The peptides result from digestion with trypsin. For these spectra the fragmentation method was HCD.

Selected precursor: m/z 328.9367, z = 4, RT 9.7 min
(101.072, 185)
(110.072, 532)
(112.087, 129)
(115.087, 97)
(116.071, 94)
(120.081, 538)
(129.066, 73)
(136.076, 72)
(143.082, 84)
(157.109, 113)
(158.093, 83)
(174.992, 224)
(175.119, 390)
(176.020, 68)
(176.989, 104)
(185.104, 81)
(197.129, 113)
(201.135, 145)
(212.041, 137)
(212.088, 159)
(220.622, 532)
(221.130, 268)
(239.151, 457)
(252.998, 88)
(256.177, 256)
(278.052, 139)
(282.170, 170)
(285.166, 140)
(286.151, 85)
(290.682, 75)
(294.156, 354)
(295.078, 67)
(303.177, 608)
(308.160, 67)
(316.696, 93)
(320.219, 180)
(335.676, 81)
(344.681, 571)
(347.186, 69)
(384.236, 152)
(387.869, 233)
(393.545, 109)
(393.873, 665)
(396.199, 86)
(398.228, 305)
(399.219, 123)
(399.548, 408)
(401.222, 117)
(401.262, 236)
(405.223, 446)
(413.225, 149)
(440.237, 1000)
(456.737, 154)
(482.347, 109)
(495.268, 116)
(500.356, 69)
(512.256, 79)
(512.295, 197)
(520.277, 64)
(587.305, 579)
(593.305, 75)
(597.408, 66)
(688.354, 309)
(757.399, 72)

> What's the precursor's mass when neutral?
Take the m/z, subtract 1.00728, multiply what remains by 4, and you get 1311.718 Da.

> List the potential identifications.
VRQQLTFHQR (confidence 99%)

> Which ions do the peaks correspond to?
101.07 is immonium Q, 110.07 is immonium H, 112.09 is immonium R-NH3, 120.08 is b2-NH3^2, 157.11 is y1-H2O, 158.09 is y1-NH3, 175.12 is y1, 220.62 is y3^2, 239.15 is b2-NH3, 256.18 is b2, 285.17 is y2-H2O, 286.15 is y2-NH3, 294.16 is y4^2, 303.18 is y2, 335.68 is y5-H2O^2, 344.68 is y5^2, 384.24 is b3, 401.22 is y6^2, 405.22 is y9^3, 413.23 is int RQQ, 440.24 is y3, 456.74 is y7-NH3^2, 495.27 is b4-NH3, 512.30 is b4, 520.28 is y8-H2O^2, 587.31 is y4, 688.35 is y5

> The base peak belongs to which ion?
The peak at m/z 440.237 belongs to y3, i.e. the last 3 residues (HQR), charge 1+.

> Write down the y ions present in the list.
y1, y2, y3, y4, y5, y6 and y9.

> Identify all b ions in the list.
b2, b3 and b4.

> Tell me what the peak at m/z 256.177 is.
Identity of m/z 256.177: b2 - the first 2 residues (VR), charge 1+.